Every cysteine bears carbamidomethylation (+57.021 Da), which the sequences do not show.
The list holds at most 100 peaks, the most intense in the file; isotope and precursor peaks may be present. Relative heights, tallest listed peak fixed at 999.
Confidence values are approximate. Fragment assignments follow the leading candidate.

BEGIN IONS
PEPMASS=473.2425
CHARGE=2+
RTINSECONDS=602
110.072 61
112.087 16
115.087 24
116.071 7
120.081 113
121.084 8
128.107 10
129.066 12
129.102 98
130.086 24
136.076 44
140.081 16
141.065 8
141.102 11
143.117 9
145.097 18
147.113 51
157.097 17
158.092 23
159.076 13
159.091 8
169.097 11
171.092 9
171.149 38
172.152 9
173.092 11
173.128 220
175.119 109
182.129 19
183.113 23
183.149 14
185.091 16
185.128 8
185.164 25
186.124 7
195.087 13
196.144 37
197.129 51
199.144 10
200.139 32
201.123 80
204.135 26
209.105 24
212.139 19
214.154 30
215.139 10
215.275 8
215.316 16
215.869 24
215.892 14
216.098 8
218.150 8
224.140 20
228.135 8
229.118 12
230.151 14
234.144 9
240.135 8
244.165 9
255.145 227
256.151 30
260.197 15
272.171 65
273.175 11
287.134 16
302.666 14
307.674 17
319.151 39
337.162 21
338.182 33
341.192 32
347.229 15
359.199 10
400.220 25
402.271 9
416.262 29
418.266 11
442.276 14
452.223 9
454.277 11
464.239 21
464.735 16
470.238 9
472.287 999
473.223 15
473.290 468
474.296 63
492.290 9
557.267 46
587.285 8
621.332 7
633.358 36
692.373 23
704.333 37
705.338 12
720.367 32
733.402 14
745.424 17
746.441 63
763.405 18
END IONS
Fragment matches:
  147.113 y1 +K
  204.135 y2 +G
  341.192 y3 +H
  470.238 y4 +E
  557.267 y5 +S
  704.333 y6 +F
  129.102 y1-H2O
  130.086 y1-NH3
  186.124 y2-H2O
  452.223 y4-H2O
  224.140 b2-H2O
  587.285 b5-H2O
  214.154 a2
  464.239 parent-H2O 2+
  464.735 parent-NH3 2+
  110.072 immonium H
  120.081 immonium F
  121.084 immonium F M+1
  705.338 y6 M+1
Shortlist:
* QLFSEHGK: 95%
Chemical formula: C42H64N12O13; Mass error: -1.2 ppm; Backbone bonds with an ion: 6 of 7; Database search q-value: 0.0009; From protein: RRM domain-containing protein (LOC100823320, I1ISY2); Location: 230-237; Species: Brachypodium distachyon; Precursor neutral mass: 944.470 Da; Cleavage: one end was not made by the enzyme; Residues whose order the peaks leave open: Q1-L2

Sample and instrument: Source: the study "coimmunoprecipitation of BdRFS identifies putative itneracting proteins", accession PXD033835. Species: Brachypodium distachyon. Conditions of this sample: material: leaf; health: healthy; extract: co-immunoprecipitation eluate, in-gel trypsin digest. Protease used: trypsin. Measured on Q Exactive HF (HCD).